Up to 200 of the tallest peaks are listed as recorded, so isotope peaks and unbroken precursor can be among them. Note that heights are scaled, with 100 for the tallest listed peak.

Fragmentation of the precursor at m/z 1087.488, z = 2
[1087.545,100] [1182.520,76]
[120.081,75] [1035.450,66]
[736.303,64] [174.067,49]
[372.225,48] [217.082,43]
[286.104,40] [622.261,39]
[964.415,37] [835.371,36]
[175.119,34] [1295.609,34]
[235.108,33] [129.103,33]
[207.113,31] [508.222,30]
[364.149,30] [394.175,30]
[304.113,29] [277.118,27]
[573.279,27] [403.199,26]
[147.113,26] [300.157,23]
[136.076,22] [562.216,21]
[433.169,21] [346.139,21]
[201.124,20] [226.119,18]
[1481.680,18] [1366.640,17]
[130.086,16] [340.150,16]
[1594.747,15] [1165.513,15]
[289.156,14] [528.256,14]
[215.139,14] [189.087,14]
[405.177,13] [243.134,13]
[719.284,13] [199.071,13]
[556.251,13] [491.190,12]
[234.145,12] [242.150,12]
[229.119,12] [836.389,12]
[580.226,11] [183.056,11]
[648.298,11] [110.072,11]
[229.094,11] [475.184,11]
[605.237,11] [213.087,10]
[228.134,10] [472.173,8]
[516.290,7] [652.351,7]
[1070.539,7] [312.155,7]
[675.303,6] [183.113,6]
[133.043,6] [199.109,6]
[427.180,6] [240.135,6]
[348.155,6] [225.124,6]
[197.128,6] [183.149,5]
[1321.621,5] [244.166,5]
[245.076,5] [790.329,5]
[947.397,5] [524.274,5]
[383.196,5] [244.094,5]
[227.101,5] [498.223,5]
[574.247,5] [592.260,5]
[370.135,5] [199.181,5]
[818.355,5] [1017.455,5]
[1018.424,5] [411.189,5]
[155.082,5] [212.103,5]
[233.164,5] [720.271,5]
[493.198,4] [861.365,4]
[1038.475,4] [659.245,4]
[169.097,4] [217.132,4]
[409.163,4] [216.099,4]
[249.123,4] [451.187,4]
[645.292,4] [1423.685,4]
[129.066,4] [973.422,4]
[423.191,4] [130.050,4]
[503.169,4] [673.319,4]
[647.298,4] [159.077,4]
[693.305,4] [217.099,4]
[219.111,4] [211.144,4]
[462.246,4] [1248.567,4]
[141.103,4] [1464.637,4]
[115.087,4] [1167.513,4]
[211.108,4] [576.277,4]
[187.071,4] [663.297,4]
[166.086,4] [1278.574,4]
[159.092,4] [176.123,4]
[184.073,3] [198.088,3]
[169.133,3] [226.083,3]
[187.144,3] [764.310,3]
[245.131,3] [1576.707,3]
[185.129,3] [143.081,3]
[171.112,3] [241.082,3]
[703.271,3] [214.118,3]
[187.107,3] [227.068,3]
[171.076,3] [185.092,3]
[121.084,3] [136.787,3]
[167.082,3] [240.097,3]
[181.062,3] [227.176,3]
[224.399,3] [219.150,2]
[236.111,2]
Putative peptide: SESFELDALFAEVNNNC(cam)SK (99%)
Mods: carbamidomethylation on C17
Backbone bonds with an ion: 17 of 18
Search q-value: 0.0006
Protein match: Transcription factor BCFI isoform X1 (LOC118263184, A0A9R0CVT2)
Protein positions: 13-31
Organism: Spodoptera frugiperda
Neutral mass: 2172.961 Da
Peak assignments: y10 at 1182.520 | immonium F at 120.081 | y9 at 1035.450 | y6 at 736.303 | b2 at 217.082 | b3-H2O at 286.104 | y5 at 622.261 | y8 at 964.415 | y7 at 835.371 | y11 at 1295.609 | internal SF at 235.108 | y1-H2O at 129.103 | internal SF-CO at 207.113 | y4 at 508.222 | internal ESF at 364.149 | y3 at 394.175 | b3 at 304.113 | internal FE at 277.118 | y1 at 147.113 | internal LDA at 300.157 | b5-H2O at 562.216 | b4-H2O at 433.169 | internal ESF-H2O at 346.139 | internal LD-CO at 201.124 | y13 at 1481.680 | y12 at 1366.640 | y1-NH3 at 130.086 | y14 at 1594.747 | internal EL-CO at 215.139 | a2 at 189.087 | internal EL at 243.134 | y6-NH3 at 719.284 | b2-H2O at 199.071 | y4-NH3 at 491.190 | y2 at 234.145 | internal LD at 229.119 | b5 at 580.226 | y11 2+ at 648.298 | internal NN at 229.094 | y5-NH3 at 605.237 | b6-H2O at 675.303 | immonium C(cam) at 133.043 | internal FAE at 348.155 | internal EL-H2O at 225.124 | b7-H2O at 790.329 | y8-NH3 at 947.397 | y7-NH3 at 818.355 | y9-NH3 at 1018.424 | b8-H2O at 861.365 | internal FE-CO at 249.123 | b4 at 451.187 | internal NNNC(cam) at 503.169 | internal DA-CO at 159.077 | b6 at 693.305 | internal FA at 219.111 | y13-NH3 at 1464.637 | internal DA at 187.071 | y11-NH3 at 1278.574 | internal AL at 185.129 | internal VN at 214.118 | immonium F isotope at 121.084 | internal SF isotope at 236.111

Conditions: Species in the dataset: Spodoptera frugiperda and Trichoplusia ni. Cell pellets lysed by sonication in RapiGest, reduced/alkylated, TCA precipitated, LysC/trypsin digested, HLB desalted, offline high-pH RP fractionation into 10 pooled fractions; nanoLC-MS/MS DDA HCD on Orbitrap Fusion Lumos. Sample conditions: strain: Sf21; material: cells; extract: tryptic peptides, high pH reversed-phase prefractionated; method: MaxQuant Andromeda peak list, HCD FTMS. Proteolytic enzyme: trypsin. Fragments with a clear isotope pattern were recalculated as singly charged ions.